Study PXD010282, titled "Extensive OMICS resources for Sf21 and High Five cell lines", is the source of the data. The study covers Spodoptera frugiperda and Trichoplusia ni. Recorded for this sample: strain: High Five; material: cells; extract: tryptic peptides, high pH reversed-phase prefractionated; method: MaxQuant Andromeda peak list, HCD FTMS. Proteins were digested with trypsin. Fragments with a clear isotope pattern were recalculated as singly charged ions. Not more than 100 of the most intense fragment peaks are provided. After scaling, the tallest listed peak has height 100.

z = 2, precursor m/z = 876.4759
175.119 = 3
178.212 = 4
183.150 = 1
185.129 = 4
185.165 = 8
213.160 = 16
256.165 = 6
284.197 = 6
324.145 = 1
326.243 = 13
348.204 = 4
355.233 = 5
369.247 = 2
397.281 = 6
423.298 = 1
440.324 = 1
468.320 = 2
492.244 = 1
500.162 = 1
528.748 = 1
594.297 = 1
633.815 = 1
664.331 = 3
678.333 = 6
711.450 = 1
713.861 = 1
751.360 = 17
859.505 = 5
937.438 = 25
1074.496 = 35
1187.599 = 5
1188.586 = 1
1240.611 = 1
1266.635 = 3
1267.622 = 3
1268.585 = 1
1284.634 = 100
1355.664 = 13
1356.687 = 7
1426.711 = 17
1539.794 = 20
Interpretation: LVLAAPLHWSTASTER
Confidence in the match: very strong
Mods: none; Backbone bonds with an ion: 11 of 15; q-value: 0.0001; Taxon: Trichoplusia ni; Stretches of unproven order: L1-V2, T11-A12, S13-E15
Peak identities: y1 (175.119) | LA internal (185.129) | a2 (185.165) | b2 (213.160) | LAA internal (256.165) | VLA internal (284.197) | HW internal (324.145) | b3 (326.243) | PLH internal (348.204) | VLAA internal (355.233) | b4 (397.281) | a5 (440.324) | b5 (468.320) | y4 (492.244) | y9-H2O^2 (528.748) | y10^2 (594.297) | y11-H2O^2 (633.815) | y6 (664.331) | y12^2 (678.333) | y13^2 (713.861) | y7 (751.360) | y8 (937.438) | y9 (1074.496) | y11-H2O (1266.635) | y11-NH3 (1267.622) | y11 (1284.634) | y12 (1355.664) | y13 (1426.711) | y14 (1539.794)